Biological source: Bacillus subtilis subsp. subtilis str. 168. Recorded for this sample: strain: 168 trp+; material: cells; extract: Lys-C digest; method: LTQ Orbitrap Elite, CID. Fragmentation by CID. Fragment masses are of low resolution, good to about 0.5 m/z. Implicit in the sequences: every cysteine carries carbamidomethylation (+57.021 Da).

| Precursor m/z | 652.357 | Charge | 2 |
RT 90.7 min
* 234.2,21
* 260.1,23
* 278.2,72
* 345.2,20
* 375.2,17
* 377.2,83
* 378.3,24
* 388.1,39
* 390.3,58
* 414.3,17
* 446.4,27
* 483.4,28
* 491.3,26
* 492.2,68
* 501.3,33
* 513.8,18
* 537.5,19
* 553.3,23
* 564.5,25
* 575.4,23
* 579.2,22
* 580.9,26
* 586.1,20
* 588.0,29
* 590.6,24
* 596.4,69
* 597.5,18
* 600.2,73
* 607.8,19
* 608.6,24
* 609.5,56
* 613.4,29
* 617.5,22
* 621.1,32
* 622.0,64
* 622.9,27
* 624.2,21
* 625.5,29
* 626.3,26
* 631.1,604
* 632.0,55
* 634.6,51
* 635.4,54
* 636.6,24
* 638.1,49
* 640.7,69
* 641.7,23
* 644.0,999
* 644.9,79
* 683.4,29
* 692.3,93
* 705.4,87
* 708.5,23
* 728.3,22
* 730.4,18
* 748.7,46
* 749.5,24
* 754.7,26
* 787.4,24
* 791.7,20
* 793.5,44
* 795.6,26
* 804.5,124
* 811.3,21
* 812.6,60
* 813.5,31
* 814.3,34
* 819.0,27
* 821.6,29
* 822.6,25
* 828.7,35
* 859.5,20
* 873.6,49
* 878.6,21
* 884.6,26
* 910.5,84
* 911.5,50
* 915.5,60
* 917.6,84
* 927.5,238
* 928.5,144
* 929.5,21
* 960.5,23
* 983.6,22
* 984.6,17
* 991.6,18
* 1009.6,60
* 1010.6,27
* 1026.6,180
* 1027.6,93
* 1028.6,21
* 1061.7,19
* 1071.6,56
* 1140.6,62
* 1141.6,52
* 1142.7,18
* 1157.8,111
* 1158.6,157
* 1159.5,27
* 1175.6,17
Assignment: (carb)-RLAVLSEDVMK (moderate)
Neutral mass: 1302.699 Da
Matched peaks: 278.2 -> y2, 377.2 -> y3, 492.2 -> y4, 708.5 -> y6, 483.4 -> b4, 596.4 -> b5, 683.4 -> b6, 812.6 -> b7, 927.5 -> b8, 1026.6 -> b9, 1157.8 -> b10, 804.5 -> y7-NH3, 910.5 -> b8-NH3, 1009.6 -> b9-NH3, 1140.6 -> b10-NH3, 378.3 -> y3 iso1, 597.5 -> b5 iso1, 813.5 -> b7 iso1, 911.5 -> b8-NH3 iso1, 928.5 -> b8 iso1, 1010.6 -> b9-NH3 iso1, 1027.6 -> b9 iso1, 1141.6 -> b10-NH3 iso1